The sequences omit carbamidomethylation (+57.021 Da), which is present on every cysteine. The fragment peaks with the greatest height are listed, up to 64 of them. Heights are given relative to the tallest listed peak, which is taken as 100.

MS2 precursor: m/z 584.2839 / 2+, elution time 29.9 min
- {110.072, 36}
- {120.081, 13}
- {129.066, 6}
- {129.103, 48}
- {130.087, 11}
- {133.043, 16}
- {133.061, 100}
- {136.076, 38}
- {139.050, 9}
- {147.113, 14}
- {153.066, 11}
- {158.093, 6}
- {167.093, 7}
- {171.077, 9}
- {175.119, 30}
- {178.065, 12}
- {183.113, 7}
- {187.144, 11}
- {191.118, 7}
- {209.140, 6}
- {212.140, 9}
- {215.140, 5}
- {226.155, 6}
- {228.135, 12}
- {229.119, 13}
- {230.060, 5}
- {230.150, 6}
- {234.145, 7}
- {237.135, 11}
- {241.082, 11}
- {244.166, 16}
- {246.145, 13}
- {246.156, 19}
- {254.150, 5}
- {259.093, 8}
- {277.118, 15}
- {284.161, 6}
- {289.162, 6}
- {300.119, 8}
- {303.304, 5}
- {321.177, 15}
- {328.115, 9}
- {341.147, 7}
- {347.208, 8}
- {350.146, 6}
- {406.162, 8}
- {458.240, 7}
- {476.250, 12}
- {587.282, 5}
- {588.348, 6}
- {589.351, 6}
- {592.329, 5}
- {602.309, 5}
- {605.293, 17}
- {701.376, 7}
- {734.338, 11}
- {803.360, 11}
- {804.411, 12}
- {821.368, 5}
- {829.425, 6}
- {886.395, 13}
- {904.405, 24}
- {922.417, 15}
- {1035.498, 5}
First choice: KAFEEESTLN
Estimated confidence: 99%
Competing matches: none close
PTMs: none; Elemental formula: C50H78N12O20; Calculated monoisotopic mass: 1166.5455 Da; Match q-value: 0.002; Protein's organism: Mus musculus; Measured neutral mass: 1166.553 Da; Peptide ends: one end was not made by the enzyme
Peak labels: 133.061 = y1, 246.145 = y2, 347.208 = b3, 476.250 = b4, 605.293 = b5, 734.338 = b6, 821.368 = b7, 922.417 = b8, 1035.498 = b9, 228.135 = y2-H2O, 229.119 = y2-NH3, 183.113 = b2-NH3, 458.240 = b4-H2O, 587.282 = b5-H2O, 803.360 = b7-H2O, 904.405 = b8-H2O, 406.162 = internal-FEE, 120.081 = F immonium

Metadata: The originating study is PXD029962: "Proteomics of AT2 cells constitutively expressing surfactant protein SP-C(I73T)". Sample from Mus musculus. Peptides were produced with trypsin as the protease. Fragmentation by HCD; spectra measured on Q Exactive HF.